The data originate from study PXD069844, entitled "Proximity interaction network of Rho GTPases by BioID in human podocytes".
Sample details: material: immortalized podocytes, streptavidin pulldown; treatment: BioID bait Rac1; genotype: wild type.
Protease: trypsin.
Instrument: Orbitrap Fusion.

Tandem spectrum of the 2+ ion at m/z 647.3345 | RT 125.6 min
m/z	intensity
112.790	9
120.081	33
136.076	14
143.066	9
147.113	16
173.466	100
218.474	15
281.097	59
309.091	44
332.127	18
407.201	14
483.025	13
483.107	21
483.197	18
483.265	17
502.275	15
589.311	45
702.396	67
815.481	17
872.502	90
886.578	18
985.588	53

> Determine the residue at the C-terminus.
The residue is arginine (R).

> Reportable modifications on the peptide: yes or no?
Yes, specifically carboxymethylation on C2.

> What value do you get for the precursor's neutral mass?
That works out to 1292.654 Da: (m/z − 1.00728) × 2.

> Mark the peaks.
502.275	y4
589.311	y5
702.396	y6
815.481	y7
872.502	y8
985.588	y9
309.091	b2
281.097	a2
120.081	F immonium

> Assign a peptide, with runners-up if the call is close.
- FC[+58.0055]LGLLSNVNR (confidence 0.99)

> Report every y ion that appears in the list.
y4, y5, y6, y7, y8 and y9.